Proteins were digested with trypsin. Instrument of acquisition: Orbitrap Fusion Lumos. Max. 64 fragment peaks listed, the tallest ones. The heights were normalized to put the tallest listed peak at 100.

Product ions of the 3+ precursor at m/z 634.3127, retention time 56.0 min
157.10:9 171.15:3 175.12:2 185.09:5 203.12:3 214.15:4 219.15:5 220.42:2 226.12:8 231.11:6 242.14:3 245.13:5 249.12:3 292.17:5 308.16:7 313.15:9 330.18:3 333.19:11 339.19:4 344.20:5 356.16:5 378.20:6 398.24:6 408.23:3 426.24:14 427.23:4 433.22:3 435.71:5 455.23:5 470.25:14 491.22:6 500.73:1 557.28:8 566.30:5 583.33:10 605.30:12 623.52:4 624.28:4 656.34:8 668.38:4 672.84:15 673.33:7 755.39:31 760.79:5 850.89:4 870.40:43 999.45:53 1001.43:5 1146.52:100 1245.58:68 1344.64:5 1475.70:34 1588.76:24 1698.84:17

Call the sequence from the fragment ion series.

Since the precursor at m/z 634.3127 has charge 3+, its neutral mass is 1899.916 Da.

From the C-terminus, the y series, with water plus one proton (19.018) as its origin:
y1 175.12: +156.10 = R
y3 333.19: +158.07 = a gap that may be A + S, or G + T (this step gives no order)
y4 470.25: +137.06 = H
y5 583.33: +113.08 = L/I
y7 755.39: +172.06 = a gap that may be D + G (this step gives no order)
y8 870.40: +115.01 = D
y9 999.45: +129.05 = E
y10 1146.52: +147.07 = F
y11 1245.58: +99.06 = V
y12 1344.64: +99.06 = V
y14 1588.76: +244.12 = a gap that may be F + P, or L/I + M (this step gives no order)
Last y ion to whole peptide (MH+): 312.16 = a gap of unknown composition

b series from the N-terminal end, starting value H+ (1.007):
b2 185.09: +184.08 = a gap that may be P + S (this step gives no order)
b3 313.15: +128.06 = Q
b4 426.24: +113.09 = L/I
b5 557.28: +131.04 = M
b6 656.34: +99.06 = V

From these steps alone: [184.08 Da]QLMVVFED[172.06 Da]LH[158.07 Da]R. Any L could be I.

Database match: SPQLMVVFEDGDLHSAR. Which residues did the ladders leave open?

184.08 Da is SP, whose residues add up to 184.085.
172.06 Da is GD, whose residues add up to 172.048.
158.07 Da is SA, whose residues add up to 158.069.
Whole peptide: calculated 1899.915 Da, measured 1899.916.

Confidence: very high
Identified fragments: 157.10: a2, 175.12: y1, 185.09: b2, 226.12: int. PQ, 231.11: int. MV, 292.17: y5^2, 313.15: b3, 330.18: int. MVV, 333.19: y3, 344.20: int. LMV, 378.20: y7^2, 398.24: a4, 408.23: b4-H2O, 426.24: b4, 435.71: y8^2, 470.25: y4, 491.22: y9-H2O^2, 557.28: b5, 566.30: y5-NH3, 583.33: y5, 605.30: y16^3, 656.34: b6, 668.38: int. PQLMVV, 672.84: y12^2, 755.39: y7, 870.40: y8, 999.45: y9, 1146.52: y10, 1245.58: y11, 1344.64: y12, 1475.70: y13, 1588.76: y14, 1698.84: y15-H2O